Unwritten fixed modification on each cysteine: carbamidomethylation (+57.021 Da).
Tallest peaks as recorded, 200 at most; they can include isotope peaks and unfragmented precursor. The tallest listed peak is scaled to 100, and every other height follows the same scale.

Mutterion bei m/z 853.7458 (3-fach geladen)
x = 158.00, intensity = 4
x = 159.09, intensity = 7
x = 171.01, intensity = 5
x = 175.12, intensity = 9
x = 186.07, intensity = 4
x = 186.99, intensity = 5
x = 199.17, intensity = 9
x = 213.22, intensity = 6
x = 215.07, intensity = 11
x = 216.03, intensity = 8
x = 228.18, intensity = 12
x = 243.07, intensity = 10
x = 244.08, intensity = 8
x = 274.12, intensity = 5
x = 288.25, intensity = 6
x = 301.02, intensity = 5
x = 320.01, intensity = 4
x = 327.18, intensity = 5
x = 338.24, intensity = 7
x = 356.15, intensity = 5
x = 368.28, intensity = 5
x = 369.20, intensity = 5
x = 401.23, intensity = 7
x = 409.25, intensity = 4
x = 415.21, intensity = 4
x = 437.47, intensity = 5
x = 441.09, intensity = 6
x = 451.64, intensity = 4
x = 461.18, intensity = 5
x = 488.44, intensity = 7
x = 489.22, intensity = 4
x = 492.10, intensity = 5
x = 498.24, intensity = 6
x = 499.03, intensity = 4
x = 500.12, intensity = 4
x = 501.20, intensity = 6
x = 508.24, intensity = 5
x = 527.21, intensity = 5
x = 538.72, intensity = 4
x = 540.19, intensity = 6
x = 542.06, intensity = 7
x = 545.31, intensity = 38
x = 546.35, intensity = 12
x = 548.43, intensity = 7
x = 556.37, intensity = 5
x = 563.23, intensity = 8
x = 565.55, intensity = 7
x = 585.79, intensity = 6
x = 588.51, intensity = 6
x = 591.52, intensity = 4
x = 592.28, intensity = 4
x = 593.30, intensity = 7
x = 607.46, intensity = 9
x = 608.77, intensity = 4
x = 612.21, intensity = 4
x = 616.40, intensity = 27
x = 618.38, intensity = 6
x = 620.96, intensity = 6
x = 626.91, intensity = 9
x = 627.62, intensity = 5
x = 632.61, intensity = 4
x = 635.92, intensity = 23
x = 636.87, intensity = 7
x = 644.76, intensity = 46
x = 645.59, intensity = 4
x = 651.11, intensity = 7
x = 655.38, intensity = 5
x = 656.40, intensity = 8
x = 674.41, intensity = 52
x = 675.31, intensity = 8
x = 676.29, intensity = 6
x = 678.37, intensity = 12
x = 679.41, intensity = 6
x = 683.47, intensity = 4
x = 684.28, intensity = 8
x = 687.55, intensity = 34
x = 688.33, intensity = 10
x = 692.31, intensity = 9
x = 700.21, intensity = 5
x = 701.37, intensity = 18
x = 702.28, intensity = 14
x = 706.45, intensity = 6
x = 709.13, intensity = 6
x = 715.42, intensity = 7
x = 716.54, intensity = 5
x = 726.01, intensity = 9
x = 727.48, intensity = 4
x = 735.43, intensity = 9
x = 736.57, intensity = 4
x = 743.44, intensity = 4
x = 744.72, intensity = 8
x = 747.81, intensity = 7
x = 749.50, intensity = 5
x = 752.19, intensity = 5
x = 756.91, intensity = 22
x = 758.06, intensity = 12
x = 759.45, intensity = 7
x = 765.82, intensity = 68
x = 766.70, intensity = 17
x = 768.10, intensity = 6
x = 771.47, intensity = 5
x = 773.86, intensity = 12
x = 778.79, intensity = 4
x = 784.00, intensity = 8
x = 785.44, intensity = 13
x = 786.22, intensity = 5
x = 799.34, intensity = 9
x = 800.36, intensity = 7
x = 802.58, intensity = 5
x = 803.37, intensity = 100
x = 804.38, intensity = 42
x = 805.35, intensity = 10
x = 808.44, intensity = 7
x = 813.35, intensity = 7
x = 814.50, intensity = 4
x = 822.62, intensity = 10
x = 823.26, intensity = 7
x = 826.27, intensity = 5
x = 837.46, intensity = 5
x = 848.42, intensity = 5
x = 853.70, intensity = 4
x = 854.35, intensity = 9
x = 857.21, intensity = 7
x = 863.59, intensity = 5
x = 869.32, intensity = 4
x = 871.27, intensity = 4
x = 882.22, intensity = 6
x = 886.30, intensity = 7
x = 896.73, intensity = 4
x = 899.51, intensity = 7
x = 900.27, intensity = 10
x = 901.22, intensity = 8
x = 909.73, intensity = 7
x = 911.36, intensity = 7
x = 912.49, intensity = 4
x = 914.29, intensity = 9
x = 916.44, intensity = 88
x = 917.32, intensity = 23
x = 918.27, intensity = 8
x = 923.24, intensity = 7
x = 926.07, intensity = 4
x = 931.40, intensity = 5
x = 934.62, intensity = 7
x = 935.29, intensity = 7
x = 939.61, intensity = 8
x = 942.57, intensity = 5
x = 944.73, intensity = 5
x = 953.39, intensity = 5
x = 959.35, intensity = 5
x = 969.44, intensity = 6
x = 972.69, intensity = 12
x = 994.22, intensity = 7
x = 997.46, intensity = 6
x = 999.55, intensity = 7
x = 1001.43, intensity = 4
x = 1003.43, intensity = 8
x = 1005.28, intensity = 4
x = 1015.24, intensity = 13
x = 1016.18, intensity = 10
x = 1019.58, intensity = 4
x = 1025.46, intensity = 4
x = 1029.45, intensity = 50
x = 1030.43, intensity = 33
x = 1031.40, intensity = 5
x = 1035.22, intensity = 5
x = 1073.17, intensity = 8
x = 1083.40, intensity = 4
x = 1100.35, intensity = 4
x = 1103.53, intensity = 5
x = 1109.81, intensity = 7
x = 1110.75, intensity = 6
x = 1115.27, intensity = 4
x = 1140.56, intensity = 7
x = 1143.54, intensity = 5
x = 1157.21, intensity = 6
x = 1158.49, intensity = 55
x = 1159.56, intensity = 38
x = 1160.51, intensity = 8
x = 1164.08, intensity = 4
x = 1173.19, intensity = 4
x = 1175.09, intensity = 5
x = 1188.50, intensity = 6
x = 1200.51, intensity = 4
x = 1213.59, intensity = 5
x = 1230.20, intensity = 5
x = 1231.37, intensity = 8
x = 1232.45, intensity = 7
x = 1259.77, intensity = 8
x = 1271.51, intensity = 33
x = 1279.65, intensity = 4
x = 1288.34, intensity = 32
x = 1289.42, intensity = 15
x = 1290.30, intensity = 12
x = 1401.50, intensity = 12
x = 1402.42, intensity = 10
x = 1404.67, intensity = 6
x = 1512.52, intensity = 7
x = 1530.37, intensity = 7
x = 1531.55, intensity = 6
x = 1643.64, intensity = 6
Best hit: TPDSTHNFDTDGIELIEEGSILR
Match probability: 99%
Alternative assignments: -
PTMs: none; Formula: C109H171N29O42; Calculated mass: 2558.2136 Da; Intensity explained: 46%; Bonds covered: 12 of 22; Protein: Cytosol non-specific dipeptidase (pepD, D6GPZ8); Residues: 77-99; Organism: Filifactor alocis; Measured neutral mass: 2558.216 Da; Residues the ladder does not order: T1-P2, D3-F8, T10-D11, G19-L22
Marked peaks:
175.12 → y1
199.17 → b2
545.31 → y5
546.35 → y5 M+1
607.46 → b11-H2O^2 or b11-NH3^2
616.40 → b11^2
644.76 → b12^2
674.41 → y6
675.31 → y6 M+1
692.31 → b13-H2O^2
701.37 → b13^2
756.91 → b14-H2O^2
765.82 → b14^2
803.37 → y7
804.38 → y7 M+1
822.62 → b15^2
900.27 → b8
916.44 → y8
917.32 → y8 M+1
1015.24 → b9
1016.18 → b9 M+1
1029.45 → y9
1030.43 → y9 M+1
1158.49 → y10
1159.56 → y10 M+1
1231.37 → b11
1232.45 → b11 M+1
1271.51 → y11
1288.34 → b12
1289.42 → b12 M+1
1401.50 → b13
1402.42 → b13 M+1
1643.64 → b15

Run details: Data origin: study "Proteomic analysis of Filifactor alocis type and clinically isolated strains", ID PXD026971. This one is from Filifactor alocis. Sample details: material: cells; medium: fastidious anaerobe agar; time: 3 days; extract: tryptic digest (PreOmics iST). Peptides were produced with trypsin as the protease. For these measurements the instrument was Orbitrap Fusion and fragmentation was done by HCD. Fragments were measured at unit resolution, so match them within 0.5 m/z.